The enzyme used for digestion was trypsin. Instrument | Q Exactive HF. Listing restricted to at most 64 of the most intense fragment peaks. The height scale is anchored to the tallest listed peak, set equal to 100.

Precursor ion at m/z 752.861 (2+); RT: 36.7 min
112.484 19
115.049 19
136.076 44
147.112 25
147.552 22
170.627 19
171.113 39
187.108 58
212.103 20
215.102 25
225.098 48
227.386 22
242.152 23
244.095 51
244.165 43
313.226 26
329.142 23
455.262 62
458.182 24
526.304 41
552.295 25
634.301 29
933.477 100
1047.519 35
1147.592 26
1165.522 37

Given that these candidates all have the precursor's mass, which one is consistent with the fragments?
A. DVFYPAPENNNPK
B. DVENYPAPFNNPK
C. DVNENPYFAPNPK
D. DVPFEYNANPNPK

C fits best. Matched b and y ions by option: 3 for A, 5 for B, 9 for C and 4 for D.

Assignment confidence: high, 90%
Annotated peaks: 136.076 imm(Y), 147.112 y1, 187.108 a2, 212.103 internal NP, 215.102 b2, 244.165 y2, 329.142 b3, 455.262 y4, 458.182 b4, 526.304 y5, 933.477 y8, 1047.519 y9